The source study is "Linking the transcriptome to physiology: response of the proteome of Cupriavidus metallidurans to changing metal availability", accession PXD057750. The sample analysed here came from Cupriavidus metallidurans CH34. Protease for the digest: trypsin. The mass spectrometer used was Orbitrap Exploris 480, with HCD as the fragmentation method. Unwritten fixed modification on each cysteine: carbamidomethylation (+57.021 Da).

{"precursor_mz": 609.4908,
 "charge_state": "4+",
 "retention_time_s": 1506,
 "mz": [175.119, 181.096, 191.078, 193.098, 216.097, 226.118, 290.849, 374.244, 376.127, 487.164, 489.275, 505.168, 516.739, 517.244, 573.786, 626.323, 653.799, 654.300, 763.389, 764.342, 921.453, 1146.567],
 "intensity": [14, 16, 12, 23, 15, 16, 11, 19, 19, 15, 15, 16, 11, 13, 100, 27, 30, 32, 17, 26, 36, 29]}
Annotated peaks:
374.24	y4
489.28	y5
626.32	y6
763.39	y7
921.45	y9
1146.57	y11
573.79	y11²⁺
653.80	y12²⁺
216.10	b3
376.13	b4
505.17	b5
516.74	y10-NH3²⁺
487.16	b5-H2O
226.12	int(PQ)
517.24	y10-NH3²⁺ isotope
654.30	y12²⁺ isotope
Putative peptide: TGGCEEDCGYCPQSAHHDAGVK (90%)
Error: -1.3 ppm
Explained intensity: 80%
Bond coverage: 10 of 21
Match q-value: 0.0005